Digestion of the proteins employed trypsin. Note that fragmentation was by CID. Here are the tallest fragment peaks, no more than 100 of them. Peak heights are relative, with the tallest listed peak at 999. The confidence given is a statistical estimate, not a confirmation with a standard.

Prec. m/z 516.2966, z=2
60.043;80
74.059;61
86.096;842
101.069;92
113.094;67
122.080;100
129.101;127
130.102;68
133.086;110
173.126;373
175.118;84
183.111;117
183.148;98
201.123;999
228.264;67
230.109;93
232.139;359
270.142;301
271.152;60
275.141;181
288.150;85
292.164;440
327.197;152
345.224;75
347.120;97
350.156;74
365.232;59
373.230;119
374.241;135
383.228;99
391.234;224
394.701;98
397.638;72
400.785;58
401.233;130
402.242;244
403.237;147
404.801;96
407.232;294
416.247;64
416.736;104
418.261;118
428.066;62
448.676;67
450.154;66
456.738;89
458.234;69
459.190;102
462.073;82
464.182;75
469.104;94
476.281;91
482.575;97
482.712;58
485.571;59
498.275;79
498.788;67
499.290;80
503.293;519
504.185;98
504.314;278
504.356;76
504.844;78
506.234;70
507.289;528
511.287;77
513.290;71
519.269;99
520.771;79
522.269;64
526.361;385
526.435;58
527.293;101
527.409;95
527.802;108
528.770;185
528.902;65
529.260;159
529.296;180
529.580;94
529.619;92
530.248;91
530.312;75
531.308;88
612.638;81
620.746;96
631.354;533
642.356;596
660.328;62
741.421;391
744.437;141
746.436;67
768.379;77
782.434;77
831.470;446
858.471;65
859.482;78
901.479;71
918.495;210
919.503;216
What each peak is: 60.043 S immonium, 74.059 T immonium, 86.096 L/I immonium, 101.069 Q immonium, 173.126 a2+, 175.118 y1+, 183.111 b2-H2O+, 201.123 b2+, 232.139 y2+, 270.142 b3-H2O+, 288.150 b3+, 345.224 y3+, 383.228 b4-H2O+, 401.233 b4+, 402.242 y4+, 407.232 y8-H2O++, 503.293 y5+, 507.289 precursor-H2O++, 511.287 b5-H2O+, 529.296 b5+, 631.354 y6+, 744.437 y7+, 782.434 b8-H2O+, 831.470 y8+, 901.479 y9-NH3+, 918.495 y9+, 919.503 y9+ isotope
Assignment: ISSLQTGIGR - 99%
Modifications: none
Calculated monoisotopic mass: 1030.5771 Da
Share of listed intensity explained: 47%
Cleavage: one end was not made by the enzyme
Residues whose order the peaks leave open: none